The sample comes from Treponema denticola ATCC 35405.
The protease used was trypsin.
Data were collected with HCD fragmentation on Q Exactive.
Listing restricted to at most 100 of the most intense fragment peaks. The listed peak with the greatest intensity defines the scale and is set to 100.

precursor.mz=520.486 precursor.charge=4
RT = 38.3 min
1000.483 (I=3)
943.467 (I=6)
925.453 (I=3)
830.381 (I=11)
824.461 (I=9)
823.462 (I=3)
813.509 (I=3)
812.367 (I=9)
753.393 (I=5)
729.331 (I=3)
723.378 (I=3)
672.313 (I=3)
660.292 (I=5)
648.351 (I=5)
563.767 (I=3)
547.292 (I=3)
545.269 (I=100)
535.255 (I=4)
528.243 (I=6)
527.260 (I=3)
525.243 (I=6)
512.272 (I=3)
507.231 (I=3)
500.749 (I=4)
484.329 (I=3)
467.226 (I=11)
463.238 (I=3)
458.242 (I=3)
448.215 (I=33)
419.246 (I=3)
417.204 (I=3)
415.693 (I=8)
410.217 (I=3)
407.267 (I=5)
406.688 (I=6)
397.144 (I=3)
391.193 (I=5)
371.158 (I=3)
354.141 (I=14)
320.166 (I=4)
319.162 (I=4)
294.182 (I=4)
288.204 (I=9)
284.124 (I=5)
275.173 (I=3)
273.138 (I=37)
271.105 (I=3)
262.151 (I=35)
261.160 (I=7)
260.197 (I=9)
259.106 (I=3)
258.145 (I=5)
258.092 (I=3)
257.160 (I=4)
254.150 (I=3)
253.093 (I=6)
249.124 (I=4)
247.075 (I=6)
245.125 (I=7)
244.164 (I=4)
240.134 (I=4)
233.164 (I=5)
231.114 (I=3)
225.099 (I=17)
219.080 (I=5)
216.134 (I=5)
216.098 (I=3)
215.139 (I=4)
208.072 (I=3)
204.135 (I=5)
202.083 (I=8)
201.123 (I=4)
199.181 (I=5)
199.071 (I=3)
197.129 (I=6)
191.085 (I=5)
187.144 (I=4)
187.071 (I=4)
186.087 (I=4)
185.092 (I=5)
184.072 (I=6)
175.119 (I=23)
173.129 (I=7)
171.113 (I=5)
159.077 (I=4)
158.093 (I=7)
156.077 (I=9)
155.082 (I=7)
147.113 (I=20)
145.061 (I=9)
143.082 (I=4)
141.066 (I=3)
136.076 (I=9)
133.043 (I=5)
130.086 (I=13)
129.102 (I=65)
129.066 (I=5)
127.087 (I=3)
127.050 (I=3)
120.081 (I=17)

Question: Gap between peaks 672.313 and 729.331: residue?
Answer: A residue mass of 57.021, that of glycine (G), matches the observed gap of 57.018.

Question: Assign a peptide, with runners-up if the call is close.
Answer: KGSHDFGTIGSGGSMDPGESR
Conf.: firm, 99%
Close rivals: none close

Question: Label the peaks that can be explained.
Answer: 120.081 (imm. F), 127.050 (GS-18 internal), 127.087 (PG-28 internal), 141.066 (GT-18 internal), 145.061 (GS internal), 155.082 (PG internal), 158.093 (y1-17), 159.077 (GT internal), 171.113 (IG internal), 175.119 (y1), 184.072 (GSG-18 internal), 187.071 (GE internal), 187.144 (TI-28 internal), 191.085 (SM-28 internal), 197.129 (TI-18 internal), 202.083 (GSG internal), 215.139 (TI internal), 216.098 (y4-17^2), 219.080 (SM internal), 225.099 (SH internal), 240.134 (IGS-18 internal), 245.125 (y2-17), 247.075 (MD internal), 253.093 (HD internal), 258.145 (IGS internal), 259.106 (GSGG internal), 262.151 (y2), 273.138 (y5^2), 284.124 (PGE internal), 371.158 (PGES internal), 391.193 (y3), 397.144 (GSHD internal), 406.688 (b8-18^2), 410.217 (b4), 415.693 (b8^2), 448.215 (y4), 500.749 (b10^2), 507.231 (b5-18), 525.243 (b5), 527.260 (y5-18), 528.243 (y5-17), 535.255 (b11-18^2), 545.269 (y5), 563.767 (b12-18^2), 660.292 (y6), 672.313 (b6), 729.331 (b7), 812.367 (b8-18), 830.381 (b8), 925.453 (b9-18), 943.467 (b9), 1000.483 (b10)

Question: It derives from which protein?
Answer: Oligopeptide/dipeptide ABC transporter, peptide-binding protein (TDE_1273, Q73N82), residues 422 to 442.

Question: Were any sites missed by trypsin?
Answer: Cleavage did not occur after K1; the total is 1.